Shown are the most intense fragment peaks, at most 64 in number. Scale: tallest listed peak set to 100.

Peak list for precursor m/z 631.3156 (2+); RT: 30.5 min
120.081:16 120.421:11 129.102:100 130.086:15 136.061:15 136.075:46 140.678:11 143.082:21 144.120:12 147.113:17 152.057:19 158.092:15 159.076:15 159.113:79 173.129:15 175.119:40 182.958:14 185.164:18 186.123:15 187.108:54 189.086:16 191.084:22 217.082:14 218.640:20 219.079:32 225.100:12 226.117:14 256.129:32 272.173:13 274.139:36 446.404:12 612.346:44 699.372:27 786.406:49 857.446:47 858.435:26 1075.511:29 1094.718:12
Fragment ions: 175.12 [y1 +R] | 272.17 [y2 +P] | 612.35 [y6] | 699.37 [y7 +S] | 786.41 [y8 +S] | 857.45 [y9 +A] | 1075.51 [y11 +SM] | 187.11 [b2 +SV] | 274.14 [b3 +S] | 158.09 [y1-NH3] | 256.13 [b3-H2O] | 159.11 [a2] | 143.08 [internal-AA] | 159.08 [internal-AS] | 191.08 [internal-SM-CO] | 219.08 [internal-SM]
Leading candidate: SVSMASSPAATPR
Match probability: 0.99
Mods: none; Monoisotopic mass: 1260.6132 Da; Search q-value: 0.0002

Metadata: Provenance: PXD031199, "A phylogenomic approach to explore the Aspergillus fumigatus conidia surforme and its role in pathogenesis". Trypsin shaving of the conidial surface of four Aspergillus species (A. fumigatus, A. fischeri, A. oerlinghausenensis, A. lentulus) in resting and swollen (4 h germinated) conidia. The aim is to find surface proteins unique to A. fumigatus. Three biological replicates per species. Sample details: material: conidial surface peptides (trypsin shaving); medium: potato dextrose agar. Digestion: trypsin. The mass spectrometer used for acquisition was Q Exactive HF.